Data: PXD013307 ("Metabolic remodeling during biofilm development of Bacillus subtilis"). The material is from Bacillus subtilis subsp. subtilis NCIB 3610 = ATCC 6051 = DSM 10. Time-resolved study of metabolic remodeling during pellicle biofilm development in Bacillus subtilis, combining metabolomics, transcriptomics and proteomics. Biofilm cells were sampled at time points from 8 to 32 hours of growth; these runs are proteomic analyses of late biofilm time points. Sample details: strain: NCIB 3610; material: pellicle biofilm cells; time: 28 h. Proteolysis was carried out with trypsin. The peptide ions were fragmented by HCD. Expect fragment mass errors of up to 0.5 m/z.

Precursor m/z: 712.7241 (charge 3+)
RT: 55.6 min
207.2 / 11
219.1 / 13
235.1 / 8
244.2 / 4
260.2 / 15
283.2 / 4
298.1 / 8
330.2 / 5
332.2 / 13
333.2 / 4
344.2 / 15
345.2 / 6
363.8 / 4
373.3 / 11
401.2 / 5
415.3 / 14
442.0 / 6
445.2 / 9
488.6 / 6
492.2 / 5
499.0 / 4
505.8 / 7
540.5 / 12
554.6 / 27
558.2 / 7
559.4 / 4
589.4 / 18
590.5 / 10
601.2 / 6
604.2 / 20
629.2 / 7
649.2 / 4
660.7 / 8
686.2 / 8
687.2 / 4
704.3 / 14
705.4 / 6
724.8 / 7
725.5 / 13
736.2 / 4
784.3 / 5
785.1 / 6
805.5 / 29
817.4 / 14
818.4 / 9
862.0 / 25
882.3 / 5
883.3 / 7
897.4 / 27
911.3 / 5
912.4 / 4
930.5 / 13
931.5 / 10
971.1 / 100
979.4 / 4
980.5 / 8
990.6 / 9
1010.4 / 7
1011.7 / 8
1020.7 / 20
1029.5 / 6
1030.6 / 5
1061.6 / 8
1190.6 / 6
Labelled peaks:
260.2 y2
344.2 b3
373.3 y3
415.3 b4
554.6 b10²⁺
589.4 y5
604.2 b11²⁺
704.3 y6
705.4 y6 isotope
724.8 y13²⁺
817.4 y7
818.4 y7 isotope
897.4 y16²⁺
930.5 y8
931.5 y8 isotope
979.4 b9
1029.5 y9
1030.6 y9 isotope
Putative peptide: PVFAIC[Carbamidomethyl]HGPQVLIDTDLLK, almost certain
Formula: C98H158N24O27S
Theoretical neutral mass: 2135.1449 Da
Error: +2.6 ppm
Share of listed intensity explained: 34%
Backbone bonds with an ion: 11 of 18
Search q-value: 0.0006
Species: Bacillus subtilis
Observed mass: 2135.150 Da
Stretches of unproven order: P1-F3, I5-C6, H7-P9, T15-D16, L18-K19